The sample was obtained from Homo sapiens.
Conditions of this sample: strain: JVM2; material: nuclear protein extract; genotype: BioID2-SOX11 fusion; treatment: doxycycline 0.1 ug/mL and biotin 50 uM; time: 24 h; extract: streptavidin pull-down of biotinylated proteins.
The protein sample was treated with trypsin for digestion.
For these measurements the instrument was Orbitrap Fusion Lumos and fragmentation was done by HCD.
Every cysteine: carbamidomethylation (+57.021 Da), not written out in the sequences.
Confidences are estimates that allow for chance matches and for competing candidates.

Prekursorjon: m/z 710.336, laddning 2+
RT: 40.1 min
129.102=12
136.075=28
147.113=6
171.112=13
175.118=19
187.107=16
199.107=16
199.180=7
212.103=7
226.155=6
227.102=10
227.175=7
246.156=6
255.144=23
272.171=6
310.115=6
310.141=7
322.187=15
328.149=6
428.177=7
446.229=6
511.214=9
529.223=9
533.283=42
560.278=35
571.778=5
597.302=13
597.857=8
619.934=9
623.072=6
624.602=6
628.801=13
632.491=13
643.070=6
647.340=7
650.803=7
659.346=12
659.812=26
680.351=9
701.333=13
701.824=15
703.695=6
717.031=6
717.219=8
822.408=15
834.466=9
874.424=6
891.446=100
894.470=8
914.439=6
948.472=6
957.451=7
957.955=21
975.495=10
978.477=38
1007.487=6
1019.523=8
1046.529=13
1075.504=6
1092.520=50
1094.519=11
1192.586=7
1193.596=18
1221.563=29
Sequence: TPENSPNFPNFR [0.99]
Modified residues: none
Formula: C63H90N18O20
Explained intensity: 52%
Bond coverage: 9 of 11
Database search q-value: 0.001
Protein: Bromodomain adjacent to zinc finger domain protein 1A (BAZ1A, Q9NRL2)
Location: 1367-1378
Species: Homo sapiens
Observed mass: 1418.657 Da
Cleavage: one end was not made by the enzyme
Stretches of unproven order: P6-N7, P9-N10
Peaks accounted for:
129.102=12 <none>
136.075=28 <none>
147.113=6 <none>
171.112=13 <a2>
175.118=19 <y1>
187.107=16 <none>
199.107=16 <b2>
199.180=7 <none>
212.103=7 <PN internal>
226.155=6 <none>
227.102=10 <PE internal>
227.175=7 <none>
246.156=6 <none>
255.144=23 <none>
272.171=6 <none>
310.115=6 <none>
310.141=7 <b3-H2O>
322.187=15 <y2>
328.149=6 <b3>
428.177=7 <PENS internal>
446.229=6 <y7 2+>
511.214=9 <b5-H2O>
529.223=9 <b5>
533.283=42 <y4>
560.278=35 <none>
571.778=5 <none>
597.302=13 <none>
597.857=8 <none>
619.934=9 <none>
623.072=6 <none>
624.602=6 <none>
628.801=13 <none>
632.491=13 <none>
643.070=6 <none>
647.340=7 <none>
650.803=7 <y11-H2O 2+>
659.346=12 <none>
659.812=26 <y11 2+>
680.351=9 <y5>
701.333=13 <precursor-H2O 2+>
701.824=15 <precursor-NH3 2+>
703.695=6 <none>
717.031=6 <none>
717.219=8 <none>
822.408=15 <none>
834.466=9 <none>
874.424=6 <y7-NH3>
891.446=100 <y7>
894.470=8 <none>
914.439=6 <none>
948.472=6 <none>
957.451=7 <none>
957.955=21 <none>
975.495=10 <none>
978.477=38 <y8>
1007.487=6 <none>
1019.523=8 <none>
1046.529=13 <none>
1075.504=6 <none>
1092.520=50 <y9>
1094.519=11 <none>
1192.586=7 <none>
1193.596=18 <none>
1221.563=29 <y10>